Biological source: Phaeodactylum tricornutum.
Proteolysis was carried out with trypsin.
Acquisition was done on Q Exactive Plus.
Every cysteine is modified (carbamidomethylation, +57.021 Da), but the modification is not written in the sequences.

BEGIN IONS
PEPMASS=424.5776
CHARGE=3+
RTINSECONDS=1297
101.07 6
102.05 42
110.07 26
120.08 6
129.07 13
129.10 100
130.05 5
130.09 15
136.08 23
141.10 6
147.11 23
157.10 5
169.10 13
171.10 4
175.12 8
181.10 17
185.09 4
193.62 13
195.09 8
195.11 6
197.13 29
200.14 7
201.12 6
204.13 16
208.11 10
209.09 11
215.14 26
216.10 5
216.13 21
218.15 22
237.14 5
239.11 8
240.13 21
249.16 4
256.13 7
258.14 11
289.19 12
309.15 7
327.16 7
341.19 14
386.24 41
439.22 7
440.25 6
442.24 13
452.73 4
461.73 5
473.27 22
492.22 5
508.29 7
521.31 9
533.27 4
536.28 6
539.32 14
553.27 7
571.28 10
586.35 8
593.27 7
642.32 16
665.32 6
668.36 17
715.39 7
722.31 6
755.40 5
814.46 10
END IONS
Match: EISKVEISPAAK (99%)
Precursor error: -1.8 ppm
Share of listed intensity explained: 52%
Bonds covered: 8 of 11
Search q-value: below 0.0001
Protein's organism: Phaeodactylum tricornutum
Order taken from the database: E1-K4
Peak labels: y1 +K = 147.11; y2 +A = 218.15; y3 +A = 289.19; y4 +P = 386.24; y4^2+ = 193.62; y5 +S = 473.27; y5^2+ = 237.14; y6 +I = 586.35; y7 +E = 715.39; y8 +V = 814.46; y1-H2O = 129.10; y1-NH3 = 130.09; y2-H2O = 200.14; y2-NH3 = 201.12; b4-H2O = 440.25; b5-H2O = 539.32; b6-H2O = 668.36; a1 = 102.05; a2 = 215.14; internal-PAA = 240.13; internal-SPA = 256.13; internal-SPAA = 327.16